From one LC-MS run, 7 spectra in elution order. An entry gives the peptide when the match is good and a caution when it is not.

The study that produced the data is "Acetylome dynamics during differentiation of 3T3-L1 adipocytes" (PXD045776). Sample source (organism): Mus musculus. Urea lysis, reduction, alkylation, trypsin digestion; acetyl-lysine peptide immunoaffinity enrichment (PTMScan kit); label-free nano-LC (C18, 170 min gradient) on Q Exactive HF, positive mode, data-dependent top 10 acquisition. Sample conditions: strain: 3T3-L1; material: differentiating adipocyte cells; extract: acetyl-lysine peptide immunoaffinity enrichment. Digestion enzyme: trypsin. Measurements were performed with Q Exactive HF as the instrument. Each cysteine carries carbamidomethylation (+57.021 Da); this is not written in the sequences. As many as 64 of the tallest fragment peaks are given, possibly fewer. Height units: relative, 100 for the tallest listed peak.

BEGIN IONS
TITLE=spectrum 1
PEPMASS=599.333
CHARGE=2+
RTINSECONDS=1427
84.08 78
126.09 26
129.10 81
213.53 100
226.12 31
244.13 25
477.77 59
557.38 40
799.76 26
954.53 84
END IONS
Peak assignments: 557.38 -> y4; 954.53 -> y8; 477.77 -> y8(2+); 244.13 -> b2; 226.12 -> b2-18; 84.08 -> immonium K-17; 126.09 -> immonium K(ac)-17
Peptide: KDPGNEVK[Acetyl]LR, low

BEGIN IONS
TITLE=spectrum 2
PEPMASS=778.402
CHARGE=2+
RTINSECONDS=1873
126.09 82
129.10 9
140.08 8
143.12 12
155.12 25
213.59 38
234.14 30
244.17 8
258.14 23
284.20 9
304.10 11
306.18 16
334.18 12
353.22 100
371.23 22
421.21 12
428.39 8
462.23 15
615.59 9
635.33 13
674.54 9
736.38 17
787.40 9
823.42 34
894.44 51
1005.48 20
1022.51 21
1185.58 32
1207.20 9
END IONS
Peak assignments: 234.14 -> y2; 635.33 -> y6; 736.38 -> y7; 823.42 -> y8; 894.44 -> y9; 1022.51 -> y10; 1185.58 -> y11; 371.23 -> b3; 129.10 -> y1-18; 1005.48 -> y10-17; 353.22 -> b3-18; 258.14 -> int. SK[Acetyl]; 306.18 -> int. K[Acetyl]Y-28; 334.18 -> int. K[Acetyl]Y; 421.21 -> int. SK[Acetyl]Y; 462.23 -> int. K[Acetyl]YQ; 126.09 -> immonium K(ac)-17; 143.12 -> immonium K(ac)
Peptide: LSK[Acetyl]YQASTSNTVSK, high
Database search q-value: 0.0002 | Source protein: Caveolae-associated protein 2 (Cavin2, Q63918) | Taxon: Mus musculus

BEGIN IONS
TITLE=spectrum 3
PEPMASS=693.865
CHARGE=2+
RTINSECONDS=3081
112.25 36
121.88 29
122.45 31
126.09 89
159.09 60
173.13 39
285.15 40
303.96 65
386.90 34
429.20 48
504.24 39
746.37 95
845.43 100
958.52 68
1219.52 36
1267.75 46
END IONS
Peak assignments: 504.24 -> y4; 746.37 -> y6; 845.43 -> y7; 958.52 -> y8; 429.20 -> b4; 285.15 -> int. NK[Acetyl]; 126.09 -> immonium K(ac)-17
Peptide: GSNK[Acetyl]LVIEEAER, fairly high
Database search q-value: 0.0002 | Source protein: T-complex protein 1 subunit delta (Cct4, P80315) | Taxon: Mus musculus

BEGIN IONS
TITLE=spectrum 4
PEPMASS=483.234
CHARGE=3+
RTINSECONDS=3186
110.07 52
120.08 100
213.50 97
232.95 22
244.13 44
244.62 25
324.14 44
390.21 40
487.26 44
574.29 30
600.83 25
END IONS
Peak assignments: 390.21 -> y4; 487.26 -> y5; 244.13 -> y5(2+); 574.29 -> y6; 324.14 -> b2; 110.07 -> immonium H; 120.08 -> immonium F
Peptide: HWFQAGFSPSGAR, fairly high
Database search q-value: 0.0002 | Source protein: Protein-lysine 6-oxidase (Lox, P28301) | Taxon: Mus musculus

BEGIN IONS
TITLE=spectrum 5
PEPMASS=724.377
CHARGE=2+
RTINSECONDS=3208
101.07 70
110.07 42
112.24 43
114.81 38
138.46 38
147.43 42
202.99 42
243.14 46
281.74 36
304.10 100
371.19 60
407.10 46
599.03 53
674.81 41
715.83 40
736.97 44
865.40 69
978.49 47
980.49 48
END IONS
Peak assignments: 865.40 -> y7; 978.49 -> y8; 243.14 -> b2; 371.19 -> b3; 101.07 -> immonium Q
Peptide: LEQVLSSMK[Acetyl]ENK, medium; alternatively LEQVLSSMKENK[Acetyl], very low
The peaks do not settle the modification site.
Source protein: Isocitrate dehydrogenase [NAD] subunit, mitochondrial (Idh3b, Q91VA7) | Taxon: Mus musculus

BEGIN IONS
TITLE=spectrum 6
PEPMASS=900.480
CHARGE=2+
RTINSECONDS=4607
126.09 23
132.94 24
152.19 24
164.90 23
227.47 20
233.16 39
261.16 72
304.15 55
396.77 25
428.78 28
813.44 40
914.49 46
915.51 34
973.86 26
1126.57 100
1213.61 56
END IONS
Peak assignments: 813.44 -> y6; 914.49 -> y7; 1126.57 -> y9; 261.16 -> b2; 1213.61 -> b12; 233.16 -> a2; 126.09 -> immonium K(ac)-17
Peptide: IFVGGLSPDTPEEK[Acetyl]IR, fairly high
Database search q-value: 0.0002 | Source protein: Heterogeneous nuclear ribonucleoprotein D0 (Hnrnpd, Q60668) | Taxon: Mus musculus

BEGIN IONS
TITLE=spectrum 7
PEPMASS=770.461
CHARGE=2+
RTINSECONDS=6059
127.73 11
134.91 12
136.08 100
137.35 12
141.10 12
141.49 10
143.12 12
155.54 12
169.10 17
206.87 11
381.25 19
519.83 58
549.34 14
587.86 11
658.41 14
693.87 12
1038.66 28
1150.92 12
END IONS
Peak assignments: 658.41 -> y6; 1038.66 -> y9; 519.83 -> y9(2+); 143.12 -> a2; 141.10 -> int. PA-28; 169.10 -> int. PA; 381.25 -> int. PLK[Acetyl]; 549.34 -> int. PAPLK[Acetyl]; 136.08 -> immonium Y
Peptide: GLYPAPLK[Acetyl]IIDAVK, low; alternatively GLYPAPLKIIDAVK[Acetyl], very low
The peaks do not settle the modification site.